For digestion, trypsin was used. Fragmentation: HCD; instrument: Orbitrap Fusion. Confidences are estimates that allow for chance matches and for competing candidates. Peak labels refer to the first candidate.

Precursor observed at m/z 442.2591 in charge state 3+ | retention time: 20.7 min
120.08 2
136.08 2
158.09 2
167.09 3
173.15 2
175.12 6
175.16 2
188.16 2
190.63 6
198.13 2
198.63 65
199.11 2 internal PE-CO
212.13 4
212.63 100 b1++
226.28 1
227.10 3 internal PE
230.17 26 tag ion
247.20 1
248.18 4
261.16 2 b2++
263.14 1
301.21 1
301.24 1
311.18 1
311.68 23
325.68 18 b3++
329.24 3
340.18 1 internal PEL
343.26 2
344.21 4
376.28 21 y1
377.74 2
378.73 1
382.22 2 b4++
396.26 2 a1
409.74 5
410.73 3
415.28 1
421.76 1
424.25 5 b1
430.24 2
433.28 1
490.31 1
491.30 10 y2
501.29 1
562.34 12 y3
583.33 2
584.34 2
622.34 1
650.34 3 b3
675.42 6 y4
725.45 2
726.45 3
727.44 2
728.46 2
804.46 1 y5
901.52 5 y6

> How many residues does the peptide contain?
7 residues in total.

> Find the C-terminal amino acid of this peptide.
Lysine, symbol K.

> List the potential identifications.
[TMT6plex]-H[Carbamidomethyl]PELADK[TMT6plex]
Posterior probability: 0.90
Also possible: none

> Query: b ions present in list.
b1, b2, b3 and b4.

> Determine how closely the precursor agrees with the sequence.
Theory gives m/z 442.2590; the error is then +0.2 ppm.

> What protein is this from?
Putative ribosomal protein eS10-like (RPS10P5, Q9NQ39), residues 32 to 38 (other genes whose proteins hold it: 1).

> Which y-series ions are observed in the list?
y1, y2, y3, y4, y5 and y6.